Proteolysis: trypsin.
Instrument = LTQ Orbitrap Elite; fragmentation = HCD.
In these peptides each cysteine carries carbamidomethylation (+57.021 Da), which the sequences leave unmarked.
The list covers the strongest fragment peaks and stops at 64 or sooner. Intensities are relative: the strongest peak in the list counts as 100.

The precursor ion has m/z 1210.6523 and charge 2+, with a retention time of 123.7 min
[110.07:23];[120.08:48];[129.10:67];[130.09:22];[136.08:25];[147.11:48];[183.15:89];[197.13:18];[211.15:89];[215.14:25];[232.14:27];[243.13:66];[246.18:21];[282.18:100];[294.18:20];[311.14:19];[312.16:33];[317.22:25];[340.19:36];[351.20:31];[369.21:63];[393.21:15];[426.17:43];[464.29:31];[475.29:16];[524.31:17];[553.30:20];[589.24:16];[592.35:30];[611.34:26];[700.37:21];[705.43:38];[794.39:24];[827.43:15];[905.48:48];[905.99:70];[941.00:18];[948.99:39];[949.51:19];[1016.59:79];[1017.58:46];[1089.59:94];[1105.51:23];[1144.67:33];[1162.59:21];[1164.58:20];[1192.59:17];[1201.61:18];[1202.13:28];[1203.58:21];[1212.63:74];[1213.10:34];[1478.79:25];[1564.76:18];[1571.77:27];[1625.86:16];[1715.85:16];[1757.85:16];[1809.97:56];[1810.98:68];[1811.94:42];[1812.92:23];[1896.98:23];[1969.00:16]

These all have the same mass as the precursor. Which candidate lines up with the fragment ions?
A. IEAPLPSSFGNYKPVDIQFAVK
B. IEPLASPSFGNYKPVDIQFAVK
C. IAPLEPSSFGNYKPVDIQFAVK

Best fit: B

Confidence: 99%
Annotation:
120.08,immonium F
129.10,y1-H2O
130.09,y1-NH3
136.08,immonium Y
147.11,y1
183.15,int PL-CO
197.13,int PV
211.15,int PL
215.14,a2
243.13,b2
246.18,y2
282.18,int PLA
312.16,int PVD
317.22,y3
340.19,b3
369.21,int PLAS
464.29,y4
524.31,b5
553.30,int PVDIQ
592.35,y5
611.34,b6
705.43,y6
905.48,y16++
905.99,b17-H2O++
948.99,y17++
1016.59,y9
1089.59,y20++
1144.67,y10
1202.13,parent-NH3++
1478.79,y13
1625.86,y14
1715.85,b16
1809.97,y16
1810.98,y16 isotope
1811.94,b17-NH3
1896.98,y17